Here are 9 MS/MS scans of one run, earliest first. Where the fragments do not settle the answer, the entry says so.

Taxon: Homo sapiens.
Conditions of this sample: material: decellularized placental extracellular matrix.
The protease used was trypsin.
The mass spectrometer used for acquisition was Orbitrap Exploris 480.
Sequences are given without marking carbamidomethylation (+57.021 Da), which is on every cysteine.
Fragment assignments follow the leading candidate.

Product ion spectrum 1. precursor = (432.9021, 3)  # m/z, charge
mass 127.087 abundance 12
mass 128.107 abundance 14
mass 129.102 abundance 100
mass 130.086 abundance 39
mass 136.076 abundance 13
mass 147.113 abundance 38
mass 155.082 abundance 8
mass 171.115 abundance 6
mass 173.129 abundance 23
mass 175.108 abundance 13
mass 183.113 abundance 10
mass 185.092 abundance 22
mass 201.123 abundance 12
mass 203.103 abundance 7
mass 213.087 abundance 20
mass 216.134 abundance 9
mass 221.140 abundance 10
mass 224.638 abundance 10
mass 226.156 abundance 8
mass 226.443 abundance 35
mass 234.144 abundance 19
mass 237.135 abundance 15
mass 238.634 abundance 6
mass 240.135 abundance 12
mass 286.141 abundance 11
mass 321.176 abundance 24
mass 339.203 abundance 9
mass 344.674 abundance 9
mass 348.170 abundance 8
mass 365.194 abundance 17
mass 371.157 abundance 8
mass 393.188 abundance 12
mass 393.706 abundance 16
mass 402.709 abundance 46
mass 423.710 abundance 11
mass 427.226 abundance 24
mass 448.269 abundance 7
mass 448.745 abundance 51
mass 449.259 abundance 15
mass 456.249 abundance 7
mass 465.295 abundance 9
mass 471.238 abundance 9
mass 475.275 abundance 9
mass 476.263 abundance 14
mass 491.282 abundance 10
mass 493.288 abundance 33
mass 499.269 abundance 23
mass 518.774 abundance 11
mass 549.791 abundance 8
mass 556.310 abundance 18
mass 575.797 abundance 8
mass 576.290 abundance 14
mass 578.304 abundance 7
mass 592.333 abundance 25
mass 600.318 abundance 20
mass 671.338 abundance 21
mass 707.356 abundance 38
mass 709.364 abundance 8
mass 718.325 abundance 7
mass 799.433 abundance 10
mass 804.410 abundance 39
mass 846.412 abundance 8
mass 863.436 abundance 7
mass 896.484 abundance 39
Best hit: no confident match

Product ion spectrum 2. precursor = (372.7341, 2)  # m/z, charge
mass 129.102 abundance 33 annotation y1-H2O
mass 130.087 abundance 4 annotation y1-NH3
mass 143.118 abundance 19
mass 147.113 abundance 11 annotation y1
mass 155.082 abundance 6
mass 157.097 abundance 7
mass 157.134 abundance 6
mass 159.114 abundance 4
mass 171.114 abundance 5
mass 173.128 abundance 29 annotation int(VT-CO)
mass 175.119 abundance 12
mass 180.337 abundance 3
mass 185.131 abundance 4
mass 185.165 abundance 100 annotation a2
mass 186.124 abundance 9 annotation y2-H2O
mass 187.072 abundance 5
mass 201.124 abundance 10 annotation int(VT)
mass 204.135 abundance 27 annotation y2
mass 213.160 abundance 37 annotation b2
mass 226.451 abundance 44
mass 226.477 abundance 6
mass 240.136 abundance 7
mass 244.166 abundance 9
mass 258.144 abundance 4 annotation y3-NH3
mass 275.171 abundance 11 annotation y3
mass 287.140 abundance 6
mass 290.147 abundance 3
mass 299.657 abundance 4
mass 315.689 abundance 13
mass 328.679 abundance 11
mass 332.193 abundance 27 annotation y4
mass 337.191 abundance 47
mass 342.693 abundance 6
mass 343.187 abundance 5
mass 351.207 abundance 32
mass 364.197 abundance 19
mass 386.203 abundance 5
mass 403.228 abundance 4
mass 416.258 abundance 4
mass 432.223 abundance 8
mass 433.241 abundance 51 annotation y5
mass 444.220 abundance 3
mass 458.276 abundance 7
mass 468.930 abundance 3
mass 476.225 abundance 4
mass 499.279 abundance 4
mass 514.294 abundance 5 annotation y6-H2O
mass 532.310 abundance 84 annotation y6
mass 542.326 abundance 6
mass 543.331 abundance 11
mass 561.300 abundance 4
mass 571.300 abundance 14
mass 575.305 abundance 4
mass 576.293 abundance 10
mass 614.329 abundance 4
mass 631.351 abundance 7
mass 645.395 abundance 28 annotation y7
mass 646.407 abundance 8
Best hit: VLVTGAGK 0.95
Modifications: none
Source protein: L-xylulose reductase (DCXR, Q7Z4W1)

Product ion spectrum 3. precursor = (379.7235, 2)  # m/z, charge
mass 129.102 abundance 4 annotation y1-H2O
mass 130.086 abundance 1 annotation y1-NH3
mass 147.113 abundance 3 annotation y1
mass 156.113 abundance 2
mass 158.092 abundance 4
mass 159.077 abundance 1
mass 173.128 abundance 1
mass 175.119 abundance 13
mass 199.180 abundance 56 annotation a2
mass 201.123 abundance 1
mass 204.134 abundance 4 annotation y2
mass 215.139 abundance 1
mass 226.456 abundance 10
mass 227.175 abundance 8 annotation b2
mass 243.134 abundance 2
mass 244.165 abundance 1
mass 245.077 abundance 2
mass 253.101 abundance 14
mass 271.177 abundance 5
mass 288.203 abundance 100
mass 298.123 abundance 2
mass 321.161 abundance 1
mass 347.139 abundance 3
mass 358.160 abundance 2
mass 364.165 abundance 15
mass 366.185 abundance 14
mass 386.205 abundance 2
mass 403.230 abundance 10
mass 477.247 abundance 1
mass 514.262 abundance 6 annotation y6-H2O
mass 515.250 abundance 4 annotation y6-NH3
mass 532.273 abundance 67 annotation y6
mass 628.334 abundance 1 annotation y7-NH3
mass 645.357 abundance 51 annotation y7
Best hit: LIPGSSGK 0.55 or LLAADAGK 0.20 or something unlisted 0.25

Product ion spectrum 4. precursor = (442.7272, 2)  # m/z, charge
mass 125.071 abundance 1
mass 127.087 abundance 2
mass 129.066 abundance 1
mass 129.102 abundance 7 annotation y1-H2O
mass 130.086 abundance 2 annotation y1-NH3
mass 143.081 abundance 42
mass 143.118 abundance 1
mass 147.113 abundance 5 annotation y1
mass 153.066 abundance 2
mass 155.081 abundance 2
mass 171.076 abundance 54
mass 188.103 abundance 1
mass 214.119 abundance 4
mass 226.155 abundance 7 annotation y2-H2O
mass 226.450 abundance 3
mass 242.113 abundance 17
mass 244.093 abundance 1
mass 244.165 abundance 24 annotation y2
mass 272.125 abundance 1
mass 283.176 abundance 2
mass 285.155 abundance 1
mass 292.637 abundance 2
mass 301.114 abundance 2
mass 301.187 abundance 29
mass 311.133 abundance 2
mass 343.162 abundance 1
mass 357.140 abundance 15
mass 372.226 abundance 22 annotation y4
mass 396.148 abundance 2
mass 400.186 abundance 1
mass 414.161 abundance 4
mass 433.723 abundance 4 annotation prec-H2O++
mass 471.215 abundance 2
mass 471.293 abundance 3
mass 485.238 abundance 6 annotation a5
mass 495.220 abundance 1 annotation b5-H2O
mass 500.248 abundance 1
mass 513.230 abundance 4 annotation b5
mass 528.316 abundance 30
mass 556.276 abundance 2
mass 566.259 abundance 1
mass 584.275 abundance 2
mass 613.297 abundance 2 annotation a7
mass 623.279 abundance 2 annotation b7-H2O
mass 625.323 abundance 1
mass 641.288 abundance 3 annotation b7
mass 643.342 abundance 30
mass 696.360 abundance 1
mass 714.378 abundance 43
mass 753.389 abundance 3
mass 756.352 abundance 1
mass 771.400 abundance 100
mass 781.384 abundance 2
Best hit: [-17.0265]-QTTAQGAPK 0.20 or [-17.0265]-QTTAQAGPK 0.15 or something unlisted 0.65

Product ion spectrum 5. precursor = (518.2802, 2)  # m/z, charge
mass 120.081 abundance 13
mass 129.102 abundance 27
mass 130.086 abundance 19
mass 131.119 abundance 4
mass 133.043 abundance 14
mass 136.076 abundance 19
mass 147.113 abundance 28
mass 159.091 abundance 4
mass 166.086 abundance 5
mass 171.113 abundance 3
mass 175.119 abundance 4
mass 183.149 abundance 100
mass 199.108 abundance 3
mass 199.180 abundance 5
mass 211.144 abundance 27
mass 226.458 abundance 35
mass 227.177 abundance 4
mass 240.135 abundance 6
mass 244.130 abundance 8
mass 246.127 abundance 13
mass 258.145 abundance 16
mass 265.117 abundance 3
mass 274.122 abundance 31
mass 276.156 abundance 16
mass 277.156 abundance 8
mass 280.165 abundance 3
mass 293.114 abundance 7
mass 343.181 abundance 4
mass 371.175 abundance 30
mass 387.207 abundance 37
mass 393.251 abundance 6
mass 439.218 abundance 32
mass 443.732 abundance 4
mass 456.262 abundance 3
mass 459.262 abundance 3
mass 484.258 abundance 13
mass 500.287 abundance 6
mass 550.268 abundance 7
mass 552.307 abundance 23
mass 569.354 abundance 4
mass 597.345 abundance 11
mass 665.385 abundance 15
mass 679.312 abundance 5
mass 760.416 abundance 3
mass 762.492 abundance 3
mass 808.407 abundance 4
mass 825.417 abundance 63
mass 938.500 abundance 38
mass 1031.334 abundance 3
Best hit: unassigned

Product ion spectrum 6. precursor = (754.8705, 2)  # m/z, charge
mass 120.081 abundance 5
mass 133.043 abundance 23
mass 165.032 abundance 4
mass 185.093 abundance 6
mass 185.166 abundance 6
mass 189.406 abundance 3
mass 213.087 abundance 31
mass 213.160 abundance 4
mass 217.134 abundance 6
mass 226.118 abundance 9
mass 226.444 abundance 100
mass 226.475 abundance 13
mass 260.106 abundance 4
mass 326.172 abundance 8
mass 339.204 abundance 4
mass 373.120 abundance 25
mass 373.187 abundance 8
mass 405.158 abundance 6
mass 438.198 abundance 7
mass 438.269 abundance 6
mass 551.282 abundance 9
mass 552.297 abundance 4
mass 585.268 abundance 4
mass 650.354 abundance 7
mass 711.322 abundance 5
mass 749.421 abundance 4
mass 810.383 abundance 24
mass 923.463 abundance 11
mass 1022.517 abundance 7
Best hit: unknown

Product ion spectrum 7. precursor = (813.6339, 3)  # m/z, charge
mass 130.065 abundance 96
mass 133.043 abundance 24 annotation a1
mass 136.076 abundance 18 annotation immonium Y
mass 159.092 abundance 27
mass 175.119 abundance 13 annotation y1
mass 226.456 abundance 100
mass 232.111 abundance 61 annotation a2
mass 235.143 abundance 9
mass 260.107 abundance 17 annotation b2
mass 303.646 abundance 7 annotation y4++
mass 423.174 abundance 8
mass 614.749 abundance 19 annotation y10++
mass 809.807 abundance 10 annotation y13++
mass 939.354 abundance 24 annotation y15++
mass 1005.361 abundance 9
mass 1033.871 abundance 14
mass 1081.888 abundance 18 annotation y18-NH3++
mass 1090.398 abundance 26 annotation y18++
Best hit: CVNGMCVCDDGYTGEDCRDR 0.90
Modifications: only the fixed ones
Source protein: Tenascin (TNC, P24821)

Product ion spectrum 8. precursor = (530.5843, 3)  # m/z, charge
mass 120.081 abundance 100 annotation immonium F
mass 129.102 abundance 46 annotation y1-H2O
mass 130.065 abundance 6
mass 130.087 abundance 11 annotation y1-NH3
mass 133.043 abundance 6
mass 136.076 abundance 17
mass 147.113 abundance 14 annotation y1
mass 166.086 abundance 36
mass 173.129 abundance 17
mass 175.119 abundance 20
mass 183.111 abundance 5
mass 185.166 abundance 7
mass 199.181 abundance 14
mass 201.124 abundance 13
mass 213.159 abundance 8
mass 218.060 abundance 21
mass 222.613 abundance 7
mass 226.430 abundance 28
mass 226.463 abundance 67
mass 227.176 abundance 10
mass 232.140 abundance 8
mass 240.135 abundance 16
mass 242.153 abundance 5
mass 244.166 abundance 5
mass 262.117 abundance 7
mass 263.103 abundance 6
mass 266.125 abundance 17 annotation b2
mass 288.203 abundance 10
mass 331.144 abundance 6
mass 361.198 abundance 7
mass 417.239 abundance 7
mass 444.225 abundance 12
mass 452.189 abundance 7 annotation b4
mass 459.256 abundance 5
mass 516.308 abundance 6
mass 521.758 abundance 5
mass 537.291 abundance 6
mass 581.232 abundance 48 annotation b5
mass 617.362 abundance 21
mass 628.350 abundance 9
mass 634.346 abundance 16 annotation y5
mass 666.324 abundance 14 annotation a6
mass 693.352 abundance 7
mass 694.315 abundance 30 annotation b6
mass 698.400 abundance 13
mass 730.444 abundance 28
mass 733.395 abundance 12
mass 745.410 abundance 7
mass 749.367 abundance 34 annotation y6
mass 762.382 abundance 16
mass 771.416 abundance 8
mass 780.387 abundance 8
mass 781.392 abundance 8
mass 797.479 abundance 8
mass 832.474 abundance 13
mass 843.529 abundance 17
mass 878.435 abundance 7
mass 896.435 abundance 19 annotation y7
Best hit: HQEGEIFDTEKEK 0.95
Modifications: none
Source protein: Large ribosomal subunit protein eL6 (RPL6, Q02878)
Further peaks fit a co-eluting peptide: GCILTLVER, charge 2, m/z 530.79; its peaks: 175.119: y1; 218.060: b2; 331.144: b3; 444.225: b4; 617.362: y5; 730.444: y6; 843.529: y7

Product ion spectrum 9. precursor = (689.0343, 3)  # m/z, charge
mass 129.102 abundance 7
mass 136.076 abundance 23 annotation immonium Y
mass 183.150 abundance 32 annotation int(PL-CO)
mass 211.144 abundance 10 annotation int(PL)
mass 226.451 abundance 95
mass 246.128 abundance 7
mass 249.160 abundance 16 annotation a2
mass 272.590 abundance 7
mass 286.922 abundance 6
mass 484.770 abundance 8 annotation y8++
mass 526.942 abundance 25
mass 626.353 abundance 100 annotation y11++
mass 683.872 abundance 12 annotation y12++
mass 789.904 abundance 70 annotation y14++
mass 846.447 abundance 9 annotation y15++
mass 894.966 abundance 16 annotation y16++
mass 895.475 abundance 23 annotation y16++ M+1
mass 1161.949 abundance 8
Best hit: IYPLPDDPSVPAPPRQFR 0.90
Modifications: none
Source protein: Myoferlin (MYOF, Q9NZM1)